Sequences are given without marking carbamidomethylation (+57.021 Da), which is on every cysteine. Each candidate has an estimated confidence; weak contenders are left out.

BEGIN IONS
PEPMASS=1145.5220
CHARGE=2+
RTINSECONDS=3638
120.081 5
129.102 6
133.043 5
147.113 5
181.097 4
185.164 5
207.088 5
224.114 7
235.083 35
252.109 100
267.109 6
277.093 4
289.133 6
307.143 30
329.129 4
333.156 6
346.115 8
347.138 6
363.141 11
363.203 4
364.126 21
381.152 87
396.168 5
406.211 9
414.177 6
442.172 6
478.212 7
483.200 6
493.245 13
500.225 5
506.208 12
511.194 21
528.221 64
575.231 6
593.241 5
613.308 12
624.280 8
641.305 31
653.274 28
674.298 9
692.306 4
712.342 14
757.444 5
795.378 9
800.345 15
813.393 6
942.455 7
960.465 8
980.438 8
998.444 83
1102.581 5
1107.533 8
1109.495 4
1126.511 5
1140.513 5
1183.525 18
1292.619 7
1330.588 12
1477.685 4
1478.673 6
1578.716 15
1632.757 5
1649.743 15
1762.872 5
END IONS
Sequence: NHEFIATFFGQPTFCSVCK (near certain)
Modifications: only the fixed ones
Theoretical neutral mass: 2289.0347 Da
Explained intensity: 88%
Cleavages seen: 16 of 18
Order not shown by the fragments: N1-H2, P12-T13
Fragment ions: 120.081 immonium F; 129.102 y1-18; 133.043 immonium C(cam); 147.113 y1; 224.114 a2; 235.083 b2-17; 252.109 b2; 267.109 HE internal; 289.133 y2-18; 307.143 y2; 329.129 CSV-18 internal; 333.156 FGQ internal; 347.138 CSV internal; 363.141 b3-18; 364.126 b3-17; 381.152 b3; 396.168 HEF-18 internal; 406.211 y3; 414.177 HEF internal; 493.245 y4; 500.225 a4; 506.208 PTFC internal; 511.194 b4-17; 528.221 b4; 593.241 PTFCS internal; 613.308 a5; 624.280 b5-17; 641.305 b5; 653.274 y5; 692.306 PTFCSV internal; 712.342 b6; 795.378 b7-18; 800.345 y6; 813.393 b7; 942.455 b8-18; 960.465 b8; 980.438 y8-18; 998.444 y8; 1107.533 b9; 1126.511 y9; 1183.525 y10; 1292.619 b11; 1330.588 y11; 1578.716 y13; 1649.743 y14

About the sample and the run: Source organism: Homo sapiens. Recorded for this sample: clinical group: histologically normal; time: adult; material: monocytes; extract: basic reversed-phase peptide fractionation; method: basic reversed-phase fractionation, LTQ Orbitrap Elite; fraction: 06. The sample was digested using trypsin. Fragmentation = HCD.